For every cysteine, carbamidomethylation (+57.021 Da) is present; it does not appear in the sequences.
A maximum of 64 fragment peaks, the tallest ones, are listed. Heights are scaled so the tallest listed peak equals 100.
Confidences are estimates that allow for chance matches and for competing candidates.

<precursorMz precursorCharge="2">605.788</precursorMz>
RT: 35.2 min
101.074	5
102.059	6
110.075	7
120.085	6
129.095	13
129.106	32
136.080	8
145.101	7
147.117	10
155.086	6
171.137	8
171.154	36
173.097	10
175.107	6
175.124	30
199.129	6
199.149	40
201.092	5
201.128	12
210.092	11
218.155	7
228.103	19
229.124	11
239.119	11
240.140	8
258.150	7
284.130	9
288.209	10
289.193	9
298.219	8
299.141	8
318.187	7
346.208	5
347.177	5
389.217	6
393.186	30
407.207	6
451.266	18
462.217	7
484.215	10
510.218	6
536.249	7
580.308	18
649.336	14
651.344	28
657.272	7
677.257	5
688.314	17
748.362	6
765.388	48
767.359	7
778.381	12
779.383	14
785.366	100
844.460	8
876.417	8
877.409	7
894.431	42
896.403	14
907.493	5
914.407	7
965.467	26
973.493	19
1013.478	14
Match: GSTAENAEYLR
Match probability: 99%
Formula: C50H79N15O20 | From protein: Epidermal growth factor receptor (EGFR, P00533) | Protein positions: 1189-1199 | Residues the ladder does not order: G1-T3, Y9-R11
Annotated peaks:
* 451.266 = y3
* 580.308 = y4
* 651.344 = y5
* 748.362 = y6-NH3
* 765.388 = y6
* 876.417 = y7-H2O
* 877.409 = y7-NH3
* 894.431 = y7
* 965.467 = y8

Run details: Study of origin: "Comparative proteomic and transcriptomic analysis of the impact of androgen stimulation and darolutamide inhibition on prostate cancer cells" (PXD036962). Species of origin: Homo sapiens. The sample: strain: VCaP; material: prostate cancer cell line. Digestion of the proteins employed trypsin. Mass spectrometer Q Exactive Plus, fragmentation HCD.